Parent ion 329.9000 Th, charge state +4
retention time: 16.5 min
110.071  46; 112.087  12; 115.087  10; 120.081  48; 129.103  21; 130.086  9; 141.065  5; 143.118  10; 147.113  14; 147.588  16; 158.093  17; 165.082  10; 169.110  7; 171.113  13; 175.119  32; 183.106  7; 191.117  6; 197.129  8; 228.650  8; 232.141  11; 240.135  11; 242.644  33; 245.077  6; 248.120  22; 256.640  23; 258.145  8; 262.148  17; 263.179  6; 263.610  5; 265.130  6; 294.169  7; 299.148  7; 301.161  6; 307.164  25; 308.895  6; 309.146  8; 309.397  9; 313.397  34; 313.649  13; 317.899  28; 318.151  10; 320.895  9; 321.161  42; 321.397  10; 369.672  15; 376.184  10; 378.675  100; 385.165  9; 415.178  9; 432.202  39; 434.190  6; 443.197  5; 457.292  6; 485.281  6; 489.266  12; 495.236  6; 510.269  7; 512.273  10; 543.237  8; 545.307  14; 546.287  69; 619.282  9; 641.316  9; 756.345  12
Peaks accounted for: 110.071 = H immonium, 112.087 = R-NH3 immonium, 120.081 = F immonium, 147.588 = b2 2+, 158.093 = y1-NH3, 175.119 = y1, 183.106 = b3 2+, 232.141 = y2, 245.077 = int(ED), 256.640 = b4 2+, 294.169 = b2, 301.161 = y3, 321.161 = b5 2+, 369.672 = b6-H2O 2+, 378.675 = b6 2+, 415.178 = y4-NH3, 432.202 = y4, 434.190 = b7-H2O 2+, 443.197 = b7 2+, 512.273 = b4, 641.316 = b5, 756.345 = b6
Candidate sequences:
1) HRAFEDEMS[Dehydrated]GR (0.90)
Bonds covered: 9 of 10; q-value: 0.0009; Residues the ladder does not order: H1-R2

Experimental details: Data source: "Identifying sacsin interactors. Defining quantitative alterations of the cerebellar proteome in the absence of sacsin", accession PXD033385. Species in the dataset: Homo sapiens and Mus musculus. Experimental condition: strain: C57BL/6; material: cerebellum; genotype: Sacs knockout; extract: whole tissue lysate (8 M urea); method: Orbitrap Exploris 480. Protease for the digest: trypsin. The technique used to fragment the peptides was HCD.